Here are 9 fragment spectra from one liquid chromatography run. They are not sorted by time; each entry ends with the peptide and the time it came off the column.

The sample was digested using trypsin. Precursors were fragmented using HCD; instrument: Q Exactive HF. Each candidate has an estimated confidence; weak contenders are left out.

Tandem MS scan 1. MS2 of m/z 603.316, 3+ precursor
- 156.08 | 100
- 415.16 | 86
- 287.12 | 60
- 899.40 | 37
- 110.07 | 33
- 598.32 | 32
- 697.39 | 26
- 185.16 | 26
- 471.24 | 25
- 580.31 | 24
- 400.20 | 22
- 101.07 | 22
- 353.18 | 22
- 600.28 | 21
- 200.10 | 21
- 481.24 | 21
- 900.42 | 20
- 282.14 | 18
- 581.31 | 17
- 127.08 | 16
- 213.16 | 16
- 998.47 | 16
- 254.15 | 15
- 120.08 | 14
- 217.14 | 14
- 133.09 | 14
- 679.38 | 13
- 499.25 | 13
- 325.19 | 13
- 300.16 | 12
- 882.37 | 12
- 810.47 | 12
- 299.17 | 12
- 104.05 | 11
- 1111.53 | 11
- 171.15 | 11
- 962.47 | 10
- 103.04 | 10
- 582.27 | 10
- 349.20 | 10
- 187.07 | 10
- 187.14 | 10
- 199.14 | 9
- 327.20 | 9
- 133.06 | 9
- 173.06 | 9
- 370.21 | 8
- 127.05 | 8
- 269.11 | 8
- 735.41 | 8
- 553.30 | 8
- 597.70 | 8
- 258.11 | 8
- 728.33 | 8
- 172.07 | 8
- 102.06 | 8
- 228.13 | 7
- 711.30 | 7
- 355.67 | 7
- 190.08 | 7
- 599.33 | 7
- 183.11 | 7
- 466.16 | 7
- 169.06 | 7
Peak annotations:
156.08 y1
287.12 y2
400.20 y3
471.24 y4
600.28 y5
728.33 y6
899.40 y8
998.47 y9
187.07 b2
300.16 b3
499.25 b5
598.32 b6
697.39 b7
810.47 b8
269.11 y2-H2O
582.27 y5-H2O
711.30 y6-NH3
355.67 y6-H2O^2+
882.37 y8-NH3
169.06 b2-H2O
282.14 b3-H2O
353.18 b4-H2O
481.24 b5-H2O
580.31 b6-H2O
679.38 b7-H2O
102.06 a1
171.15 internal VV-CO
172.07 internal GN
185.16 internal VL-CO
199.14 internal VV
200.10 internal AQ
213.16 internal VL
228.13 internal QV
258.11 internal QE
299.17 internal AQV
327.20 internal QVV
370.21 internal GLAQ
101.07 imm(Q)
104.05 imm(M)
110.07 imm(H)
Best hit: EGLAQVVLVGNQEAIMH
Assignment confidence: high, 99%
Eluted at 47.8 min

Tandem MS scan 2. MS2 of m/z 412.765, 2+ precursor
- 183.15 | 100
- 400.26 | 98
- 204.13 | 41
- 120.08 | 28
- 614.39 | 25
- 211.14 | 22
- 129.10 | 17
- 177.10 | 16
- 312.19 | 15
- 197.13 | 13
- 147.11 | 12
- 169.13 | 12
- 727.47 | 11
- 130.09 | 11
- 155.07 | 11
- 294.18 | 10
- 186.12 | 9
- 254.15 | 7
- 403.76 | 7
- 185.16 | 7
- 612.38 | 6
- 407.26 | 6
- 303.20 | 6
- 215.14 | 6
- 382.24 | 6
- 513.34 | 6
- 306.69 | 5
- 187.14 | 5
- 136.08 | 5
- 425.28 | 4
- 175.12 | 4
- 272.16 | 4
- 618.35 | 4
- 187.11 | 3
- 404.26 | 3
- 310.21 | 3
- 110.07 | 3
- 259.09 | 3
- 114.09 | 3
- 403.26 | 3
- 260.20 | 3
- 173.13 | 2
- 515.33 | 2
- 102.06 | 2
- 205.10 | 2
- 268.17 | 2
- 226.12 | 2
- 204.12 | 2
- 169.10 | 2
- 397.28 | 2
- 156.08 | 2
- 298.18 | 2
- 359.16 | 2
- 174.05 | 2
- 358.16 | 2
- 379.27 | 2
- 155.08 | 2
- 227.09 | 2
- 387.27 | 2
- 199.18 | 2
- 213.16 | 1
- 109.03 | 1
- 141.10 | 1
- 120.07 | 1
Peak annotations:
147.11 y1
204.13 y2
303.20 y3
400.26 y4
513.34 y5
614.39 y6
727.47 y7
211.14 b2
312.19 b3
425.28 b4
129.10 y1-H2O
130.09 y1-NH3
186.12 y2-H2O
187.11 y2-NH3
382.24 y4-H2O
294.18 b3-H2O
407.26 b4-H2O
183.15 a2
397.28 a4
403.76 parent-H2O^2+
169.13 internal PV-CO
187.14 internal IT-CO
197.13 internal PV
215.14 internal IT
254.15 internal PVG
310.21 internal IPV
Best hit: PITIPVGK
Assignment confidence: high, 99%
Eluted at 27.2 min

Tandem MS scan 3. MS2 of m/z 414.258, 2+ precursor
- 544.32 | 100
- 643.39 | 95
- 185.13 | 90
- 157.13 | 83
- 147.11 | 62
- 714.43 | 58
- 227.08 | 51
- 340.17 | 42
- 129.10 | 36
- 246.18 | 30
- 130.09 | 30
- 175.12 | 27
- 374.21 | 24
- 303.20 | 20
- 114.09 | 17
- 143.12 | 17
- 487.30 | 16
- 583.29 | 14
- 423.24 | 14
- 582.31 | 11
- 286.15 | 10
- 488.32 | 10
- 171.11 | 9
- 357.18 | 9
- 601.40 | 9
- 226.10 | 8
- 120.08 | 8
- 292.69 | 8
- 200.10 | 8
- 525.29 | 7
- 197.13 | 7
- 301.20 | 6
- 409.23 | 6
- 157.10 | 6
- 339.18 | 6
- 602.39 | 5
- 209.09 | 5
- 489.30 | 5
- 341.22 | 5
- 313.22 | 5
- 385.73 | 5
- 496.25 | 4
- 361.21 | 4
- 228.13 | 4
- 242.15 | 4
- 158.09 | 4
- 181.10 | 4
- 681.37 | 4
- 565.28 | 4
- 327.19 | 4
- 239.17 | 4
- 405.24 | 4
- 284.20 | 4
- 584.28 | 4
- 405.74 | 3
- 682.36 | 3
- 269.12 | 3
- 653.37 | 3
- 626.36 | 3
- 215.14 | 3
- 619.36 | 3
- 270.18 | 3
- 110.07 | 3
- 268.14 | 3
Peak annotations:
175.12 y1
374.21 y3
487.30 y4
544.32 y5
643.39 y6
714.43 y7
185.13 b2
284.20 b3
341.22 b4
158.09 y1-NH3
286.15 y2-NH3
357.18 y3-NH3
626.36 y6-NH3
157.13 a2
313.22 a4
129.10 internal VG-CO
143.12 internal AV-CO
157.10 internal VG
171.11 internal AV
200.10 internal AQ
228.13 internal AVG
242.15 internal GIA
270.18 internal VGI
Best hit: IAVGIAQR
Assignment confidence: high, 99%
Eluted at 19.9 min

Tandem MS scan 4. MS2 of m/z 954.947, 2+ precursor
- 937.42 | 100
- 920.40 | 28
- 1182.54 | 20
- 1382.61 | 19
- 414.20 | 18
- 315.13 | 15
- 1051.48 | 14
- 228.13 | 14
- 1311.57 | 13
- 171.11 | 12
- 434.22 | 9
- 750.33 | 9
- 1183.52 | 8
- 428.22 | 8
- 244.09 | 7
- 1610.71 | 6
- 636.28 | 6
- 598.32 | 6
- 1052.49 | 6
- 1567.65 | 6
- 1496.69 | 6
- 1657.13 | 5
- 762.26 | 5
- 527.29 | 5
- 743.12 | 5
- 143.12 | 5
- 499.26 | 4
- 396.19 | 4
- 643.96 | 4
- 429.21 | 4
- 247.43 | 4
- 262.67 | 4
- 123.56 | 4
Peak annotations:
434.22 y4
636.28 y6
750.33 y7
1051.48 y10
1182.54 y11
1311.57 y12
1382.61 y13
1610.71 y15
171.11 b2
228.13 b3
414.20 b5
527.29 b6
598.32 b7
396.19 b5-H2O
143.12 a2
244.09 internal GAD
315.13 internal AGAD
Best hit: VAGADIAEMSTLNSDEGTK
Assignment confidence: high, 99%
Eluted at 33.8 min

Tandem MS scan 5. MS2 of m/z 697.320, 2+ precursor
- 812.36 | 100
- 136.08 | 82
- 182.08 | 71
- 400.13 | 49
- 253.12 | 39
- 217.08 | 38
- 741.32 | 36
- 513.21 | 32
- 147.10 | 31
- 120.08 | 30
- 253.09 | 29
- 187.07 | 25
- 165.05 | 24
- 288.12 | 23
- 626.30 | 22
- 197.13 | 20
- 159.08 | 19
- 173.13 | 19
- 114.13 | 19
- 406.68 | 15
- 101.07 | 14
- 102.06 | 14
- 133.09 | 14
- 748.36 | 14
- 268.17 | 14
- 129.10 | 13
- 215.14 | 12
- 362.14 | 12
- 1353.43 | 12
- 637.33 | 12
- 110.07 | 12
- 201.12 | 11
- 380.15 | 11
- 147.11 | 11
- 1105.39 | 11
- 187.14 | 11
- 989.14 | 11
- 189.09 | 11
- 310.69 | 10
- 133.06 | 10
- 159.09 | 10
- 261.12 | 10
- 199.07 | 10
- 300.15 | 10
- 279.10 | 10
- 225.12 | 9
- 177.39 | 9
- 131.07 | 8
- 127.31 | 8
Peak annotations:
182.08 y1
253.12 y2
253.09 b2
400.13 b3
513.21 b4
626.30 b5
741.32 b6
812.36 b7
406.68 b7^2+
748.36 b7-CH4SO
159.08 internal DA-CO
187.07 internal DA
187.14 internal LT-CO
189.09 internal TD-CO
197.13 internal LT-H2O
199.07 internal TD-H2O
215.14 internal LT
217.08 internal TD
261.12 internal M(ox)I
288.12 internal TDA
300.15 internal LDA
110.07 imm(H)
136.08 imm(Y)
Best hit: DHM(ox)ILDALTDAY
Assignment confidence: high, 99%
Eluted at 48.8 min

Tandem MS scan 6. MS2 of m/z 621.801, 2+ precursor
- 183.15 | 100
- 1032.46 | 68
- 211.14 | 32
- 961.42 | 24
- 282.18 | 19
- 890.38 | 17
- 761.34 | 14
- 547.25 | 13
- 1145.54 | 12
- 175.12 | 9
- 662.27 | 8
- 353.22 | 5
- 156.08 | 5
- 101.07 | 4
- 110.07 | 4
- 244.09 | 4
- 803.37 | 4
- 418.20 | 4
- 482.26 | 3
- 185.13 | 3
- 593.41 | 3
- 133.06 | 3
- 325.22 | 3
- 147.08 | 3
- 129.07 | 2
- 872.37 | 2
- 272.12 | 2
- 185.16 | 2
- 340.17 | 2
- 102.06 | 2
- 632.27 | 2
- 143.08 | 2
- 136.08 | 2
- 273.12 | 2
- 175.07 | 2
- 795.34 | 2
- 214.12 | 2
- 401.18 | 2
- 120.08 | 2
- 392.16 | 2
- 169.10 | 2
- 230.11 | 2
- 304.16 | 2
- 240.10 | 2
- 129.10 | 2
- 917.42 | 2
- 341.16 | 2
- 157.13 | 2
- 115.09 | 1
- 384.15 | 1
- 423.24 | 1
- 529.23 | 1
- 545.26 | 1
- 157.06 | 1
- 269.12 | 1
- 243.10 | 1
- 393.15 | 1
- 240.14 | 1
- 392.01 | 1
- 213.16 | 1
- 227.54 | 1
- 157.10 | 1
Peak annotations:
175.12 y1
304.16 y2
418.20 y3
547.25 y4
662.27 y5
761.34 y6
890.38 y7
961.42 y8
1032.46 y9
1145.54 y10
211.14 b2
282.18 b3
353.22 b4
482.26 b5
401.18 y3-NH3
529.23 y4-H2O
872.37 y7-H2O
183.15 a2
325.22 a4
115.09 internal AA-CO
143.08 internal AA
157.13 internal IA-CO
185.13 internal IA
244.09 internal EN
272.12 internal AAE
102.06 imm(E)
Best hit: PIAAEVDENER
Assignment confidence: high, 99%
Eluted at 17.6 min

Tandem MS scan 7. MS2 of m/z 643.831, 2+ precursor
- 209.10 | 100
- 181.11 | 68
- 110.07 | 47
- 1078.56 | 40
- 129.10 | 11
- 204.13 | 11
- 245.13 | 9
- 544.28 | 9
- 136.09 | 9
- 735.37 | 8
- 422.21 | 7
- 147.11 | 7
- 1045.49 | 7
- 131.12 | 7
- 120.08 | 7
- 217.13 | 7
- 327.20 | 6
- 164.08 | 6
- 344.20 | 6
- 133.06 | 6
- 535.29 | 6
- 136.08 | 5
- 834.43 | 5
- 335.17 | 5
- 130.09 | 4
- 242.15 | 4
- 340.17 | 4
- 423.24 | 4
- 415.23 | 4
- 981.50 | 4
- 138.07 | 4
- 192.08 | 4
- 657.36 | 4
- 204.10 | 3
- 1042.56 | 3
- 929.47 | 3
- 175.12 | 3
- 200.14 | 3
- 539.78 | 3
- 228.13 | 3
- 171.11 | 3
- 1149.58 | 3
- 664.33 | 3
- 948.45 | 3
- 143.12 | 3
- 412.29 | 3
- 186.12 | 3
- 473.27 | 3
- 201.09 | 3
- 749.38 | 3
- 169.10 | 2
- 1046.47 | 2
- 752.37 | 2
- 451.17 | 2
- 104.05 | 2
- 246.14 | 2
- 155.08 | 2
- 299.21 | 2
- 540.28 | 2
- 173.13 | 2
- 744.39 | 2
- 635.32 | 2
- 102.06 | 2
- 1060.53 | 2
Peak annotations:
147.11 y1
204.13 y2
335.17 y3
422.21 y4
535.29 y5
664.33 y6
735.37 y7
834.43 y8
981.50 y9
1078.56 y10
539.78 y10^2+
1149.58 y11
209.10 b2
752.37 b7
129.10 y1-H2O
130.09 y1-NH3
186.12 y2-H2O
181.11 a2
635.32 parent-NH3^2+
143.12 internal VA-CO
169.10 internal AP
171.11 internal VA
201.09 internal AE
217.13 internal PF-CO
245.13 internal PF
344.20 internal PFV
415.23 internal APFV
544.28 internal PFVAE
657.36 internal PFVAEL
102.06 imm(E)
104.05 imm(M)
110.07 imm(H)
120.08 imm(F)
Best hit: HAPFVAELSMGK
Assignment confidence: high, 99%
Eluted at 32.3 min

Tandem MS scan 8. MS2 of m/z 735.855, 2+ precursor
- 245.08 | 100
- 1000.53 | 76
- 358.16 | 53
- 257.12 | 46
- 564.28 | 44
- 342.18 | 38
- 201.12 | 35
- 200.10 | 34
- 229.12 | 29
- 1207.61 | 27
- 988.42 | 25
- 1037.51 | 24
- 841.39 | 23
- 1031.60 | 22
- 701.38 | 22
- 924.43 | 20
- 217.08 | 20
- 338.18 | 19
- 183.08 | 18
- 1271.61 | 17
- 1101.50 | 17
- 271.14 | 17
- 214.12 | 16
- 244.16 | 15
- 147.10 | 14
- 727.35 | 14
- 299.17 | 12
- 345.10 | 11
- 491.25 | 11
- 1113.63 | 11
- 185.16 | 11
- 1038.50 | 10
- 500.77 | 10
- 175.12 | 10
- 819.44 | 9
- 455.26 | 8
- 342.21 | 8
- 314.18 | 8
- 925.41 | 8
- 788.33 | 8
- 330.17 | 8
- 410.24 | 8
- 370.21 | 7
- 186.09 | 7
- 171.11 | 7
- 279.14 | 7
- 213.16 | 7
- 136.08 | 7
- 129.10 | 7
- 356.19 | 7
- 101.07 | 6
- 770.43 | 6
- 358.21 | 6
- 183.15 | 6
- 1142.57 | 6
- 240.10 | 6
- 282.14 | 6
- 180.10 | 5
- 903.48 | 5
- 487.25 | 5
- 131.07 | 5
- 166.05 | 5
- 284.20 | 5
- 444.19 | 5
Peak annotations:
175.12 y1
338.18 y2
564.28 y4
727.35 y5
841.39 y6
988.42 y7
1101.50 y8
1271.61 y10
200.10 b2
257.12 b3
370.21 b4
924.43 y7-CH4SO
1037.51 y8-CH4SO
1207.61 y10-CH4SO
183.08 b2-NH3
240.10 b3-NH3
342.21 a4
284.20 internal GLL
299.17 internal QGL
101.07 imm(Q)
136.08 imm(Y)
Best hit: AQGLLM(ox)NYPEYR
Assignment confidence: high, 99%
Eluted at 33.2 min

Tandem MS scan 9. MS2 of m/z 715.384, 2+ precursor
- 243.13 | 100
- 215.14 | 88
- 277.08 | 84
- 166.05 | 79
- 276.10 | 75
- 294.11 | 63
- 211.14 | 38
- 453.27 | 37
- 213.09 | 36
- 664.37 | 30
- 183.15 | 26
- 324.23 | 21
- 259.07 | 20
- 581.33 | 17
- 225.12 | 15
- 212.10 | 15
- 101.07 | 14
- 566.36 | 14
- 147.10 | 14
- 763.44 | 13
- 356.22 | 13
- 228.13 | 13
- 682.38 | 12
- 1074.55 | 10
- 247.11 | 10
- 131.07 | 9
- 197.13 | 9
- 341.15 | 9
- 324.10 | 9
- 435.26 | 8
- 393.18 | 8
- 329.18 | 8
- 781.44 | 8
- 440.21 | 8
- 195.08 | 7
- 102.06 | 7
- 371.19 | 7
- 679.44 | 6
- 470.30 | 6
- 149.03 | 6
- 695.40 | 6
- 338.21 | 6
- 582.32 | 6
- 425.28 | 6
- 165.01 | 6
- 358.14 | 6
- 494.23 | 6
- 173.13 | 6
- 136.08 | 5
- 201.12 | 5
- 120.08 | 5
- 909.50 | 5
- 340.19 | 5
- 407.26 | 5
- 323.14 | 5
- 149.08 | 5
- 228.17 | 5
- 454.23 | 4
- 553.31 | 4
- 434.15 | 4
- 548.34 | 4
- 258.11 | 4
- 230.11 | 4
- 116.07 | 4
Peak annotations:
166.05 y1
294.11 y2
393.18 y3
494.23 y4
1074.55 y9
243.13 b2
356.22 b3
453.27 b4
566.36 b5
679.44 b6
230.11 y2-CH4SO
276.10 y2-H2O
277.08 y2-NH3
329.18 y3-CH4SO
225.12 b2-H2O
338.21 b3-H2O
435.26 b4-H2O
548.34 b5-H2O
102.06 a1
215.14 a2
425.28 a4
173.13 internal TV-CO
183.15 internal LP-CO
201.12 internal TV
211.14 internal LP
228.13 internal VQ
258.11 internal EQ
324.23 internal LLP
371.19 internal LEQ
581.33 internal PLLEQ
682.38 internal PLLEQT
101.07 imm(Q)
Best hit: ELLPLLEQTVQM(ox)
Assignment confidence: high, 99%
Eluted at 50.6 min